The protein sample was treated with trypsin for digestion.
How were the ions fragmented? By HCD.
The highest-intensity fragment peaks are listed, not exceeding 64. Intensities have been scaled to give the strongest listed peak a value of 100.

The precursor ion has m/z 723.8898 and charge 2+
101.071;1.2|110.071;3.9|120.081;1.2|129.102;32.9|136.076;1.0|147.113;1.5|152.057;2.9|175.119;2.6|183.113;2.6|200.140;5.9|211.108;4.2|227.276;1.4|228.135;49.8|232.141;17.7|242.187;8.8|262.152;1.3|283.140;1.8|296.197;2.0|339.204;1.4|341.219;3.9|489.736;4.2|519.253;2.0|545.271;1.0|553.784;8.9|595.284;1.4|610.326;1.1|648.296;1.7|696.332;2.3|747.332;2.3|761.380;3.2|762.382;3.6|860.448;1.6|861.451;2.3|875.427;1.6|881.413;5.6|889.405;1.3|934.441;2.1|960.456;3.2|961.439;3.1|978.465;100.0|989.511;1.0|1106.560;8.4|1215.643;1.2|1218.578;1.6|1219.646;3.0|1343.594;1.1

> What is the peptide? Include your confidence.
LNIKPGQTTFDGR 0.99

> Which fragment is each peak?
y1 (175.12), y2 (232.14), y5 (595.28), y6 (696.33), y8 (881.41), y9 (978.47), y9++ (489.74), y10 (1106.56), y10++ (553.78), y11 (1219.65), y11++ (610.33), b2 (228.14), b3 (341.22), b11 (1215.64), y9-H2O (960.46), y9-NH3 (961.44), y10-NH3++ (545.27), b2-NH3 (211.11), a2 (200.14), int. IK (242.19), int. PGQ (283.14), immonium Q (101.07), immonium F (120.08)
Looks chimeric with: INDNQVIEGAESR, charge 2, m/z 722.86; its peaks: y2 (262.15), y5 (519.25), y6 (648.30), y7 (761.38), y8 (860.45)